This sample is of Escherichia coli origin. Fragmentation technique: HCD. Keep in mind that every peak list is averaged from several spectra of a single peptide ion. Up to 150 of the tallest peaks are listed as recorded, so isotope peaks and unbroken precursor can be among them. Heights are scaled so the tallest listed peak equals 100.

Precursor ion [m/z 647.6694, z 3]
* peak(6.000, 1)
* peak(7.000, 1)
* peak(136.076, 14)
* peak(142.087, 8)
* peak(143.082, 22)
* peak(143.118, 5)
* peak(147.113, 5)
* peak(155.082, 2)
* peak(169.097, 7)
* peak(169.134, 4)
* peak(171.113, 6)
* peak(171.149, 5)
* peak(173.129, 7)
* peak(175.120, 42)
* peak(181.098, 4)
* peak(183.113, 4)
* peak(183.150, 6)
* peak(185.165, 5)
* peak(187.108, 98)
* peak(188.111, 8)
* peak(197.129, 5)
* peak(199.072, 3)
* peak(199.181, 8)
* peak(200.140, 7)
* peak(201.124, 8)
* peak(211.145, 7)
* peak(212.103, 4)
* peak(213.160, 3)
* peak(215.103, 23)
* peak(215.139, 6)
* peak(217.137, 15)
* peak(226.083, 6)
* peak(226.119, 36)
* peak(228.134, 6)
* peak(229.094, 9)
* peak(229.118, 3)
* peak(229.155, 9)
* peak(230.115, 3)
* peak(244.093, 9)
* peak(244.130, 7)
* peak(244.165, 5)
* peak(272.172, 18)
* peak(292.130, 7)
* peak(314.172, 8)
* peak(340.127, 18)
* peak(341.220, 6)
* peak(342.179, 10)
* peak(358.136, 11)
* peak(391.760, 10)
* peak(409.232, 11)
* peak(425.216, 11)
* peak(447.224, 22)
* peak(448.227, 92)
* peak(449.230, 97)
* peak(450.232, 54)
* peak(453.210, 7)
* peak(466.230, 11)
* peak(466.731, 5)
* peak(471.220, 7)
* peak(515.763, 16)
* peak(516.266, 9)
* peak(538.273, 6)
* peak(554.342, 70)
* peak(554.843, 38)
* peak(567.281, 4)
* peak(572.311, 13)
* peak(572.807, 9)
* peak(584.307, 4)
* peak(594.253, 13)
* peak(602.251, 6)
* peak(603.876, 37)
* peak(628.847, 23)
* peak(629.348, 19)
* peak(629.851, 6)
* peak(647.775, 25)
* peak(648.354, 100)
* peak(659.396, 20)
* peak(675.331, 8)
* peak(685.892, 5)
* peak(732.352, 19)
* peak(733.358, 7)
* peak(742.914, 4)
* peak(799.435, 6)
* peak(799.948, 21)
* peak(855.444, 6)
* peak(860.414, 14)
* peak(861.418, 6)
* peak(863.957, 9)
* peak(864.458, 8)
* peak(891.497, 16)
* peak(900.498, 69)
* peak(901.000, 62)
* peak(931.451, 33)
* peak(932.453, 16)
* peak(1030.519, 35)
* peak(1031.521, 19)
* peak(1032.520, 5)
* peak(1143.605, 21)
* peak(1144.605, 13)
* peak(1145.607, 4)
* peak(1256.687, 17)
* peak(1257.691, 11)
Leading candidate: DVENNILIVAQGHEHPR
Confidence: 99%
Other contenders: none in contention
Monoisotopic mass: 1939.9864 Da
Share of listed intensity explained: 37%
Residues whose order the peaks leave open: D1-V2, N4-I6
Peaks accounted for: 175.120: y1, 272.172: y2, 409.232: y3, 538.273: y4, 675.331: y5, 732.352: y6, 860.414: y7, 931.451: y8, 466.230: y8^2, 1030.519: y9, 515.763: y9^2, 1143.605: y10, 572.311: y10^2, 1256.687: y11, 628.847: y11^2, 799.435: y14^2, 863.957: y15^2, 215.103: b2, 855.444: y15-17^2, 187.108: a2, 340.127: internal ENN-18, 341.220: internal NIL, 342.179: internal NNI, 358.136: internal ENN, 471.220: internal ENNI, 188.111: a2 13C, 466.731: y8^2 13C, 516.266: y9^2 13C, 572.807: y10^2 13C, 629.348: y11^2 13C, 629.851: y11^2 13C2, 733.358: y6 13C, 861.418: y7 13C, 864.458: y15^2 13C, 932.453: y8 13C, 1031.521: y9 13C, 1032.520: y9 13C2, 1144.605: y10 13C, 1145.607: y10 13C2, 1257.691: y11 13C